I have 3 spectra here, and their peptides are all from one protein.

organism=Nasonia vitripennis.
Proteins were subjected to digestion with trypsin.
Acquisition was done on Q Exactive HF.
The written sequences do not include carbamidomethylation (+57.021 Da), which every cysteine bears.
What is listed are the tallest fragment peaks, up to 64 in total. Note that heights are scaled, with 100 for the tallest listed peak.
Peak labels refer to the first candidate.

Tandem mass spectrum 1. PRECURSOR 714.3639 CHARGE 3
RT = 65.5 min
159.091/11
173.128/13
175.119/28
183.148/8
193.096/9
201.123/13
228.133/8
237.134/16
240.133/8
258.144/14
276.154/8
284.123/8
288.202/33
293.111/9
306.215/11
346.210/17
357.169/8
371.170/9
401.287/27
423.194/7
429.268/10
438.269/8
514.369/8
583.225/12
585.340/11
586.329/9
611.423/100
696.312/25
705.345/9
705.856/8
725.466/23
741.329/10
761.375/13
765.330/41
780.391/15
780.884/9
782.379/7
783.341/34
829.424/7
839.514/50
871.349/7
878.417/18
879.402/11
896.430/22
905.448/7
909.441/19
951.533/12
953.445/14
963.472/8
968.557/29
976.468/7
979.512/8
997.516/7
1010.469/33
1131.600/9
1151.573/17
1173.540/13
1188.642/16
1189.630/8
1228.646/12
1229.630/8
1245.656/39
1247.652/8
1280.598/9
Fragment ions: 175.119 is y1, 288.202 is y2, 401.287 is y3, 514.369 is y4, 611.423 is y5, 306.215 is y5++, 725.466 is y6, 839.514 is y7, 968.557 is y8, 1131.600 is y9, 1188.642 is y10, 1245.656 is y11, 237.134 is b2, 423.194 is b4, 583.225 is b5, 696.312 is b6, 783.341 is b7, 896.430 is b8, 953.445 is b9, 1010.469 is b10, 1173.540 is b11, 951.533 is y8-NH3, 765.330 is b7-H2O, 878.417 is b8-H2O, 173.128 is int(LS-CO), 201.123 is int(LS), 228.133 is int(IGG), 240.133 is int(SIG-H2O), 258.144 is int(SIG), 293.111 is int(YE), 438.269 is int(NPII)
Candidate peptides:
- VHGECLSIGGYENNPIILR | very high, 99%

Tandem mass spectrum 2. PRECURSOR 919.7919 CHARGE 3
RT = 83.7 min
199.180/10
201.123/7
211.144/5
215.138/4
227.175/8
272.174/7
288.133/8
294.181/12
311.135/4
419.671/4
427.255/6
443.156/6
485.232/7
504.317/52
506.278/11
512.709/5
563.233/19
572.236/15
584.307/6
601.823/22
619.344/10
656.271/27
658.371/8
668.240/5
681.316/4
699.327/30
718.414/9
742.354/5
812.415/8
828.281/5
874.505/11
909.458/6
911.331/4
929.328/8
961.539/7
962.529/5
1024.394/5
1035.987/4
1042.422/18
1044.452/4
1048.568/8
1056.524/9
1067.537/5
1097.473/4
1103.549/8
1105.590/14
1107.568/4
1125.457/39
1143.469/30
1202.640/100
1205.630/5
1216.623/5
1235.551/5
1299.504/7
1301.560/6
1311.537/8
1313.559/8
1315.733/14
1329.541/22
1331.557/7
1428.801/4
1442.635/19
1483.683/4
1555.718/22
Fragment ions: 294.181 is y2, 504.317 is y4, 619.344 is y5, 718.414 is y6, 874.505 is y8, 961.539 is y9, 1048.568 is y10, 1105.590 is y11, 1202.640 is y12, 601.823 is y12++, 1315.733 is y13, 658.371 is y13++, 1428.801 is y14, 828.281 is b8, 929.328 is b9, 1042.422 is b10, 1143.469 is b11, 572.236 is b11++, 1329.541 is b12, 1442.635 is b13, 1555.718 is b14, 911.331 is b9-H2O, 512.709 is b10-H2O++, 1125.457 is b11-H2O, 563.233 is b11-H2O++, 1311.537 is b12-H2O, 656.271 is b12-H2O++, 1301.560 is a12, 199.180 is int(IL-CO), 211.144 is int(LP), 215.138 is int(TI), 227.175 is int(IL), 288.133 is int(TW), 485.232 is int(PGSSGV)
Candidate peptides:
- HGGTEADCTITWILPGSSGVVDPIFK | very high, 99%

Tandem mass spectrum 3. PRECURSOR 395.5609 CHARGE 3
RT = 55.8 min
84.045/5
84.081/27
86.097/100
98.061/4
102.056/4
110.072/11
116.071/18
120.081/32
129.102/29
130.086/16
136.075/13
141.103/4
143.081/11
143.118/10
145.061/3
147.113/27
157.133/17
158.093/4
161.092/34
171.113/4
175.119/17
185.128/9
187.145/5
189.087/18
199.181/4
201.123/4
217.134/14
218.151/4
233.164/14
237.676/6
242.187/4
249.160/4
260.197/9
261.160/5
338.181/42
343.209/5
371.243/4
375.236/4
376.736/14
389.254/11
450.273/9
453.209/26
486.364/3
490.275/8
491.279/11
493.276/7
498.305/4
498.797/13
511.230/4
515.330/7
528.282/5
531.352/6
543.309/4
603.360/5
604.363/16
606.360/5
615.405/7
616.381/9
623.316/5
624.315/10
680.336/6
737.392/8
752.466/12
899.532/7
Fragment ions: 147.113 is y1, 260.197 is y2, 187.145 is y3++, 486.364 is y4, 615.405 is y5, 752.466 is y6, 376.736 is y6++, 899.532 is y7, 450.273 is y7++, 498.797 is y8++, 189.087 is b2, 129.102 is y1-H2O, 130.086 is y1-NH3, 161.092 is a2, 493.276 is int(HELL), 511.230 is int(PFHE), 624.315 is int(PFHEL), 737.392 is int(PFHELL), 84.045 is imm. E-H2O, 84.081 is imm. K-NH3, 86.097 is imm. L/I, 102.056 is imm. E, 110.072 is imm. H, 120.081 is imm. F
Candidate peptides:
- TSPFHELLLK | very high, 99%
Looks chimeric with: KLFIGGLDYR, charge 3, m/z 394.56; its peaks: 175.119 is y1, 242.187 is b2, 338.181 is y2, 389.254 is b3, 453.209 is y3, 616.381 is b6, 623.316 is y5, 680.336 is y6

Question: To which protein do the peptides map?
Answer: Sarcosine dehydrogenase (A0A7M7H5V6).

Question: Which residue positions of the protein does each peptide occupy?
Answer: VHGECLSIGGYENNPIILR (342-360), TSPFHELLLK (506-515), HGGTEADCTITWILPGSSGVVDPIFK (635-660).

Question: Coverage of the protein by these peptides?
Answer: 55 out of 939 residues (6%).